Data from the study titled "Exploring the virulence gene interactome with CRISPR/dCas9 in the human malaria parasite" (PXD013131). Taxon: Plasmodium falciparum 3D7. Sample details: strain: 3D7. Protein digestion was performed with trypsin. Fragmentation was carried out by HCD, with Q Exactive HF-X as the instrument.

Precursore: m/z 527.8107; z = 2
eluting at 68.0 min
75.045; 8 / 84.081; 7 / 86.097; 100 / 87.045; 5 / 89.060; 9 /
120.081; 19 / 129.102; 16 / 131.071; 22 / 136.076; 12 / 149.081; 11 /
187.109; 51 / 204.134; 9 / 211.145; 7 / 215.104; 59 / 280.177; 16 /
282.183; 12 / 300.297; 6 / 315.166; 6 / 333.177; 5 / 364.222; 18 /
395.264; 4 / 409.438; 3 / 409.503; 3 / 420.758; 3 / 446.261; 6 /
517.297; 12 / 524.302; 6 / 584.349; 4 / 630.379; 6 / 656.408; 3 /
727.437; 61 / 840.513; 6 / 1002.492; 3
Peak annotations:
y2 +GK 204.134
y3 +E 333.177
y4 +L 446.261
y5 +A 517.297
y6 +L 630.379
y7 +P 727.437
y7(2+) 364.222
y8 +I 840.513
y8(2+) 420.758
b2 +DV 215.104
y1-H2O 129.102
y3-H2O 315.166
a2 187.109
int IP 211.145
int PLA 282.183
int IPLA 395.264
imm K-NH3 84.081
imm L/I 86.097
Candidates, best first: {"DVIPLALEGK": "very high, 99%"}
Modified residues: none
Calculated monoisotopic mass: 1053.6070 Da
Precursor mass error: -0.2 ppm
Backbone bonds with an ion: 7 of 9
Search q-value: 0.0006
Protein: ATP-dependent RNA helicase DRS1, putative (PF3D7_1251500, A0A144A382)
Residues: 116-125
Organism: Plasmodium falciparum